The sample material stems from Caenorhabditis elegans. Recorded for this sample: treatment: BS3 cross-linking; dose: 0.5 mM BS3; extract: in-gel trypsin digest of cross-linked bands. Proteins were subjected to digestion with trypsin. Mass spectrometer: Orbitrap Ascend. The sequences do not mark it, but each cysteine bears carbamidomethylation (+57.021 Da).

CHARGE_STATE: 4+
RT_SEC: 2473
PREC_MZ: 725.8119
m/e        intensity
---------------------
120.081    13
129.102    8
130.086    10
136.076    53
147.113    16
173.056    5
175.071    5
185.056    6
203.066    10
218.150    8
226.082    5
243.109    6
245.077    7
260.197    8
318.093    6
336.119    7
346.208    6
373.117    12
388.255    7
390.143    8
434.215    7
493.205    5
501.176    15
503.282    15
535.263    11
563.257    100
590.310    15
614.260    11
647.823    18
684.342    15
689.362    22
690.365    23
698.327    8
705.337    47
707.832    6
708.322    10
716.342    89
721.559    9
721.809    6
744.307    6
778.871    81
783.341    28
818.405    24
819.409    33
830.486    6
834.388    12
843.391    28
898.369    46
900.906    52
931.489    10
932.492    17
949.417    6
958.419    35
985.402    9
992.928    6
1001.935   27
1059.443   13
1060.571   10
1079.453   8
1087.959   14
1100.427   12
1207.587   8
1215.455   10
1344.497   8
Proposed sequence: RYGGEYGDSDDEFDDSFDRQSIQAK
P(correct): 99%
Other contenders: nothing close
Monoisotopic mass: 2899.2169 Da
Error: +0.6 ppm
Matched intensity: 68%
Bond coverage: 16 of 24
Source protein: Condensin complex subunit dpy-26 (dpy-26, G5EGE9)
Location: 977-1001
Residues whose order the peaks leave open: R1-G4, S16-D18, R19-I22
Peak annotations:
m/z 120.081: Imm-F
m/z 129.102: y(1)-H2O
m/z 130.086: y(1)-NH3
m/z 136.076: Imm-Y
m/z 147.113: y(1)
m/z 173.056: int(GD)
m/z 175.071: int(DS-CO)
m/z 185.056: int(DS-H2O)
m/z 203.066: int(DS)
m/z 218.150: y(2)
m/z 245.077: int(DE)
m/z 318.093: int(DSD)
m/z 336.119: int(YGD)
m/z 346.208: y(3)
m/z 434.215: b(4)
m/z 493.205: b(9)++
m/z 535.263: a(5)
m/z 563.257: b(5)
m/z 590.310: y(10)++
m/z 647.823: y(11)++
m/z 705.337: y(12)++
m/z 721.559: precursor-NH3++++
m/z 721.809: precursor-NH3++++ isotope
m/z 778.871: y(13)++
m/z 783.341: b(7)
m/z 830.486: y(7)
m/z 834.388: y(14)-H2O++
m/z 843.391: y(14)++
m/z 898.369: b(8)
m/z 900.906: y(15)++
m/z 949.417: y(16)-H2O++
m/z 958.419: y(16)++
m/z 985.402: b(9)
m/z 992.928: y(17)-H2O++
m/z 1001.935: y(17)++
m/z 1059.443: y(18)++
m/z 1079.453: y(19)-NH3++
m/z 1087.959: y(19)++
m/z 1100.427: b(10)
m/z 1215.455: b(11)
m/z 1344.497: b(12)